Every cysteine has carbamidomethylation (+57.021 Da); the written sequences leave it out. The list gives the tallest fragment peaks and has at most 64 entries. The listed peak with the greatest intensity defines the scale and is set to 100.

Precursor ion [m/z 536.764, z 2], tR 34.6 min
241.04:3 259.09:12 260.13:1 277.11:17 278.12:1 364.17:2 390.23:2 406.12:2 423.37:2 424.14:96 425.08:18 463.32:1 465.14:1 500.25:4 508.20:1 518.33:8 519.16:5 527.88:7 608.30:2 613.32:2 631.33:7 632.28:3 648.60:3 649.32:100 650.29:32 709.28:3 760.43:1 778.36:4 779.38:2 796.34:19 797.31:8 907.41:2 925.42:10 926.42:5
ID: YLSTALFEE
Estimated probability: 0.99
PTMs: none
Theoretical neutral mass: 1071.5124 Da
Intensity explained: 92%
Backbone bonds with an ion: 5 of 8
Measured neutral mass: 1071.513 Da
Peak annotations: 424.14 (y(3)) | 608.30 (y(5)) | 709.28 (y(6)) | 796.34 (y(7)) | 364.17 (b(3)) | 649.32 (b(6)) | 925.42 (b(8)) | 406.12 (y(3)-H2O) | 518.33 (b(5)-H2O) | 631.33 (b(6)-H2O) | 907.41 (b(8)-H2O) | 259.09 (b(2)-H2O or y(2)-H2O) | 277.11 (y(2) or b(2)) | 527.88 (precursor-H2O 2+) | 425.08 (y(3) iso1) | 632.28 (b(6)-H2O iso1) | 650.29 (b(6) iso1) | 797.31 (y(7) iso1) | 926.42 (b(8) iso1)

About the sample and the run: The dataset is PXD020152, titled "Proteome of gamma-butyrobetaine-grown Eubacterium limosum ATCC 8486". In terms of species, the sample is from Eubacterium limosum. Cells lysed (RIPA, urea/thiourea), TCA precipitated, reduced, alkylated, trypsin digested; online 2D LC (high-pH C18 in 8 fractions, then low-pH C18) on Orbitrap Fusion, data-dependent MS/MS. Recorded for this sample: strain: ATCC 8486; genome: CP019962.1; material: cells; treatment: gamma-butyrobetaine as growth substrate; dose: 50 mM; medium: defined anaerobic low salt medium. The protein sample was treated with trypsin for digestion. Instrument for these spectra: Orbitrap Fusion. Fragment m/z values are accurate only to about 0.5.